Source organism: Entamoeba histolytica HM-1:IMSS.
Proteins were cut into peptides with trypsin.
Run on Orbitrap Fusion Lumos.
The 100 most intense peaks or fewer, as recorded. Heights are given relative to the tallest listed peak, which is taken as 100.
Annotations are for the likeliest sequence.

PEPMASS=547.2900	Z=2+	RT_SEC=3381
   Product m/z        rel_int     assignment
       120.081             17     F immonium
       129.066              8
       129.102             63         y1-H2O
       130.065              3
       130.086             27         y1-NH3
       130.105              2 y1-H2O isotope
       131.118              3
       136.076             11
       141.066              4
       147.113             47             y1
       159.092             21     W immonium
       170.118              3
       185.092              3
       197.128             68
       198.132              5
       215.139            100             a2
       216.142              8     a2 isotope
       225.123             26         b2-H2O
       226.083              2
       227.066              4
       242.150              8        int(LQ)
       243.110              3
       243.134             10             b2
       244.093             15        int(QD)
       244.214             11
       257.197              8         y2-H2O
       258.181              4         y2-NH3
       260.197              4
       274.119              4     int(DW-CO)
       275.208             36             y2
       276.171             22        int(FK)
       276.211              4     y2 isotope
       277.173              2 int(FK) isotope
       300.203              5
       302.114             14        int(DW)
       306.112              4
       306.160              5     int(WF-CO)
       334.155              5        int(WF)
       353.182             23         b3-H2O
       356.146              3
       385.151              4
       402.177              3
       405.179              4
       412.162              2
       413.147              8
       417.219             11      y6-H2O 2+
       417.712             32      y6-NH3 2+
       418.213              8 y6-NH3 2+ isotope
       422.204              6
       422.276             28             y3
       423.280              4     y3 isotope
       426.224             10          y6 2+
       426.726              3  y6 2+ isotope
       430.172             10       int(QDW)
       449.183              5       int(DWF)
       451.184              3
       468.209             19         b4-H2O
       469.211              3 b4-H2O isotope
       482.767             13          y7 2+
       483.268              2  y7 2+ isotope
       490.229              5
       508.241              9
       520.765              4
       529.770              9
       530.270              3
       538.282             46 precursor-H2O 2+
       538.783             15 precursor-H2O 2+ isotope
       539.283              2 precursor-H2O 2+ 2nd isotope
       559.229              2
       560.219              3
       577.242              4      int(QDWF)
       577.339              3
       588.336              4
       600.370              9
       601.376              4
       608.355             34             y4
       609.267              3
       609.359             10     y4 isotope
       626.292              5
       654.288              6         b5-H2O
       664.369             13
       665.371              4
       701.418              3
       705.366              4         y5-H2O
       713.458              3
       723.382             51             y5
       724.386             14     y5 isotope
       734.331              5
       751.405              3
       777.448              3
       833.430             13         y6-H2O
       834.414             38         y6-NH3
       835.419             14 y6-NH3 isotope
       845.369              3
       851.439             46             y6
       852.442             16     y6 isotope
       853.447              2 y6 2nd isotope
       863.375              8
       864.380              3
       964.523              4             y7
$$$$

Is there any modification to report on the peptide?
No modification to report.

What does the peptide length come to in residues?
8 residues.

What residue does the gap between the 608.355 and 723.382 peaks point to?
Subtraction gives 115.027, which matches the residue mass of aspartate (D) (115.027).

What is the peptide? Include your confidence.
ELQDWFKK
ID confidence: 99%

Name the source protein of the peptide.
Actinin-like protein, putative (EHI_164440, C4M1S6), residues 357 to 364 (shared; other genes: 1).

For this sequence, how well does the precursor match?
Compared with the calculated m/z (547.2875), the error amounts to +4.6 ppm.

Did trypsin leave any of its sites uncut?
1, after K7.